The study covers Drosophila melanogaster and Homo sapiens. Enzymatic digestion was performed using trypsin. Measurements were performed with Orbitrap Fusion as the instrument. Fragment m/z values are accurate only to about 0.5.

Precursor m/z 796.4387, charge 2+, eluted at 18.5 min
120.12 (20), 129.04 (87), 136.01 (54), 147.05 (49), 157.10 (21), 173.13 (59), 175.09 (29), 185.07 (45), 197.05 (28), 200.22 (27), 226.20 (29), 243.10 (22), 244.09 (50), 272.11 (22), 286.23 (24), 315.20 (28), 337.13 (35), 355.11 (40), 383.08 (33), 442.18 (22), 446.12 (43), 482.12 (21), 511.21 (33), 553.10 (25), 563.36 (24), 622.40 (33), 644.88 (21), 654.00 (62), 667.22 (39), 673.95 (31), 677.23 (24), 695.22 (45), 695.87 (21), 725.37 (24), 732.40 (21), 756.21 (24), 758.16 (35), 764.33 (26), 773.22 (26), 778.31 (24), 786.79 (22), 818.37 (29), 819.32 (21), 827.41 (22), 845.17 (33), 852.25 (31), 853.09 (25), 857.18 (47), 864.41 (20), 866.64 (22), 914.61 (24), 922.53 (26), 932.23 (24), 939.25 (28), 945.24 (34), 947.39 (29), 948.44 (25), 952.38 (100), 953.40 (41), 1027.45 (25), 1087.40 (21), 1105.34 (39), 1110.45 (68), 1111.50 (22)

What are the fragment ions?
952.38 (y10) | 129.04 (y1-H2O) | 1110.45 (y12) | 654.00 (y14++) | 244.09 (y2) | 147.05 (y1) | 185.07 (b2) | 953.40 (y10 isotope) | 355.11 (a4) | 383.08 (b4) | 511.21 (y5) | 818.37 (b9-H2O) | 315.20 (y3) | 756.21 (y8) | 1111.50 (y12 isotope) | 482.12 (b5) | 157.10 (a2)

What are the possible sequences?
SPTPVGTPVSSAPVAPK - 99%

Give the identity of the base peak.
The peak at m/z 952.38 is the ion y10, which here means the last 10 residues (PVSSAPVAPK), charge 1+.